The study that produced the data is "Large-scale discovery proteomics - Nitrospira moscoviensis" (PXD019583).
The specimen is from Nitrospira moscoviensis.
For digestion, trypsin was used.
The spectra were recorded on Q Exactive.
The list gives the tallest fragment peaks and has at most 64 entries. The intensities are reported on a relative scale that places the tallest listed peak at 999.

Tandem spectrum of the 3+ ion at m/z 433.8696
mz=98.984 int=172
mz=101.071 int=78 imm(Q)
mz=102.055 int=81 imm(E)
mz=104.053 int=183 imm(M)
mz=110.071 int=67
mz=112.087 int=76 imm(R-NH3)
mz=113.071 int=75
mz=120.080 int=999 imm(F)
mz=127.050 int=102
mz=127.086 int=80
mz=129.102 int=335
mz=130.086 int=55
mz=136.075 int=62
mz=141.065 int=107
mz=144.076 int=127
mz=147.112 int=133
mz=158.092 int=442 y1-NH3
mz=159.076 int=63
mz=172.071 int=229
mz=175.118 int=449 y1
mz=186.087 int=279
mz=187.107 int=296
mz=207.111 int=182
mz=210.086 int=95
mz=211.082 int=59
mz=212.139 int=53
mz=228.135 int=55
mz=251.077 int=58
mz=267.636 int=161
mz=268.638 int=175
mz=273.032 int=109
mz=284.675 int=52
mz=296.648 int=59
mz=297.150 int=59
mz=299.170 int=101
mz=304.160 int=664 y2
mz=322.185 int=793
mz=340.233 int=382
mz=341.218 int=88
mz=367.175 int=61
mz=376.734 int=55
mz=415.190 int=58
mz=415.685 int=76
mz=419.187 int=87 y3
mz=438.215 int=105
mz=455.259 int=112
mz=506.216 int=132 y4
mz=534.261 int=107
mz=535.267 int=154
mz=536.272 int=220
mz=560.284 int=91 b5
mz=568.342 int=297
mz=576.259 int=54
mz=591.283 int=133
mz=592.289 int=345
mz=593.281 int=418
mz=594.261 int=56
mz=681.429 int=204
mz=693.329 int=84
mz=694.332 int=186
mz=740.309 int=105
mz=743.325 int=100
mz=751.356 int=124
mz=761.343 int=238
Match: MKQTAFSSDER - 99%
Formula: C53H86N16O20S; Theoretical neutral mass: 1298.5925 Da; Error: -4.2 ppm; Matched intensity: 29%; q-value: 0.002; Stretches of unproven order: M1-A5, F6-S7